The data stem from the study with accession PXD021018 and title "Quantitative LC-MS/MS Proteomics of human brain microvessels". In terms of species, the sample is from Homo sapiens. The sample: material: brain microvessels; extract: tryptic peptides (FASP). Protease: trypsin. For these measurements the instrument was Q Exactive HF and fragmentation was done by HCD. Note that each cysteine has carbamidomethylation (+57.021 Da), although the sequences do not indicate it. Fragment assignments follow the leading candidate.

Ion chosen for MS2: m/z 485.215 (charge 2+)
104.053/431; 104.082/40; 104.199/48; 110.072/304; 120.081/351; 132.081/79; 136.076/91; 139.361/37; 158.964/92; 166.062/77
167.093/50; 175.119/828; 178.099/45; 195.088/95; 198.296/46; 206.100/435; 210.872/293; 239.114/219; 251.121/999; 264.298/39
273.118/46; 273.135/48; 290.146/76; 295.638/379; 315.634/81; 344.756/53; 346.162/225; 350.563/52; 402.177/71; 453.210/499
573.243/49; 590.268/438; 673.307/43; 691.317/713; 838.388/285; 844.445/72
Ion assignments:
- 175.12: y1 +R
- 290.15: y2 +D
- 453.21: y3 +Y
- 590.27: y4 +H
- 295.64: y4^2+
- 691.32: y5 +T
- 346.16: y5^2+
- 838.39: y6 +F
- 273.12: y2-NH3
- 573.24: y4-NH3
- 673.31: y5-H2O
- 251.12: a2
- 239.11: int(TH)
- 402.18: int(THY)
- 104.05: Imm-M
- 110.07: Imm-H
- 120.08: Imm-F
- 136.08: Imm-Y
Hits:
  MFTHYDR	firm, 99%
Mods: none
Chemical formula: C43H60N12O12S
Explained intensity: 78%
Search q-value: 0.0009